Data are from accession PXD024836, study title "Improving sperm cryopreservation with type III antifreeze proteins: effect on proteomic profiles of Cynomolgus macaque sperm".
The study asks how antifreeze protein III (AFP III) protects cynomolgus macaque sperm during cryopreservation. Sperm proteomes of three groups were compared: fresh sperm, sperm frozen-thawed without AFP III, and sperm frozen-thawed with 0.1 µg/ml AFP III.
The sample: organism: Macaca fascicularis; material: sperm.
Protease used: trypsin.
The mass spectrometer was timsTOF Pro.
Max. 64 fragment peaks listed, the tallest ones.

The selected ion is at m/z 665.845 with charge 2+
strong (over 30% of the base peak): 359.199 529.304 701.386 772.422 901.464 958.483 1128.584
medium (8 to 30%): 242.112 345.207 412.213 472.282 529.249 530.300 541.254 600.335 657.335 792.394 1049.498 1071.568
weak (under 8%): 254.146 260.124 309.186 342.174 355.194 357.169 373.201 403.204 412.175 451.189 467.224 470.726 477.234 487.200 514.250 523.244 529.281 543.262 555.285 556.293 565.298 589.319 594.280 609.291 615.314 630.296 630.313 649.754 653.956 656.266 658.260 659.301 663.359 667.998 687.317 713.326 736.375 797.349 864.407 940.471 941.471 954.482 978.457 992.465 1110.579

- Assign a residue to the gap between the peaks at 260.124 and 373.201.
  Peak-to-peak difference 113.077; matches leucine or isoleucine (L/I), residue mass 113.084.

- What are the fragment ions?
  y3 359.199, y4 472.282, y5 529.304, y6 600.335, y7 701.386, y8 772.422, y9 901.464, y10 958.483, y11 1071.568, y12 1128.584, b3 260.124, b4 373.201, b7 630.296, y3-NH3 342.174, y10-H2O 940.471, y12-H2O 1110.579, b3-H2O 242.112, b4-H2O 355.194, b5-H2O 412.213, b6-H2O 541.254, b11-H2O 954.482, a4 345.207, precursor-NH3^2 657.335

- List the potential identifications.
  {"TTGLGEATAGLPSR": "99%"}

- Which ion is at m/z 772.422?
  The signal at m/z 772.422 corresponds to y8, namely the last 8 residues (ATAGLPSR), charge 1+.

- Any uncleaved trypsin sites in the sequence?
  No.